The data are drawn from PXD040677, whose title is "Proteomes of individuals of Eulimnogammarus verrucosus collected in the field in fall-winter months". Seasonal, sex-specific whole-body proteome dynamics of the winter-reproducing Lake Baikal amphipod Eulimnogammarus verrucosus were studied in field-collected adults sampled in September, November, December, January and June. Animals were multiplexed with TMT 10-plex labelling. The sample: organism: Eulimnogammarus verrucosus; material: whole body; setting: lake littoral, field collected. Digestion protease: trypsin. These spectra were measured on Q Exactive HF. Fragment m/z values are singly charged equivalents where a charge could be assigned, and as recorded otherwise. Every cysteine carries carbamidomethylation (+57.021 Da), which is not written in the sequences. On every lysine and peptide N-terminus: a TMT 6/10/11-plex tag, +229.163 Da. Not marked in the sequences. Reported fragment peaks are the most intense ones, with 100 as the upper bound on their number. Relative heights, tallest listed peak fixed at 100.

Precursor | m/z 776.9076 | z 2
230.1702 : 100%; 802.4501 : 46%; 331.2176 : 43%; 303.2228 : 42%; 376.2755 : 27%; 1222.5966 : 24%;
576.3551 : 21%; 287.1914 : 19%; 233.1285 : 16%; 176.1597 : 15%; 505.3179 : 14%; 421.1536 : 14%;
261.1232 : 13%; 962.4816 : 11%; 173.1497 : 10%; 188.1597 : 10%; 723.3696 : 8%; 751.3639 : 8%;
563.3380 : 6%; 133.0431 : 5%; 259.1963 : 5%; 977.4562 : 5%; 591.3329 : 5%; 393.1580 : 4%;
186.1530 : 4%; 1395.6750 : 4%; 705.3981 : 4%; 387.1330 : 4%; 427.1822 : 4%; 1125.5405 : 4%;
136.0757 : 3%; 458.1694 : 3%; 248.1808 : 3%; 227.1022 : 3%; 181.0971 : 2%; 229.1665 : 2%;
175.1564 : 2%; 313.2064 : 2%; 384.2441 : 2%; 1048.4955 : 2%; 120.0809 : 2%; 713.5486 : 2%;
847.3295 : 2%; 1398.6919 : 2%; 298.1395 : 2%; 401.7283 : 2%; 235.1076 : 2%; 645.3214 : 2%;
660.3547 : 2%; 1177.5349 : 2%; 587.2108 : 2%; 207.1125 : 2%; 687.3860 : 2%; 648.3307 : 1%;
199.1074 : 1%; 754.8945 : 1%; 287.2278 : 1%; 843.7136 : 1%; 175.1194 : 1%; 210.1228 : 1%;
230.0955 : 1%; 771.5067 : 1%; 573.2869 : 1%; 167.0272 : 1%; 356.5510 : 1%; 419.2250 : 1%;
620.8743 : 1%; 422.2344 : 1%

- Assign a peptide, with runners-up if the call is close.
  {"YPTCPEAEK": "firm"}

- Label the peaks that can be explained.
    133.0431 imm(C(cam))
  136.0757 imm(Y)
  230.1702 intact tag
  298.1395 int(PEA)
  376.2755 y1
  387.1330 int(CPE)
  401.7283 y5^2
  427.1822 int(PEAE)
  458.1694 int(CPEA)
  505.3179 y2
  563.3380 a3
  576.3551 y3
  591.3329 b3
  687.3860 y4-H2O
  705.3981 y4
  723.3696 a4
  751.3639 b4
  802.4501 y5
  962.4816 y6
  977.4562 b6
  1048.4955 b7
  1177.5349 b8

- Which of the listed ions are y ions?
  y1, y2, y3, y4, y5 and y6.

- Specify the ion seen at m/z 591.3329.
  Ion: b3. m/z: 591.3329. Corresponds to the first 3 residues (YPT), charge 1+.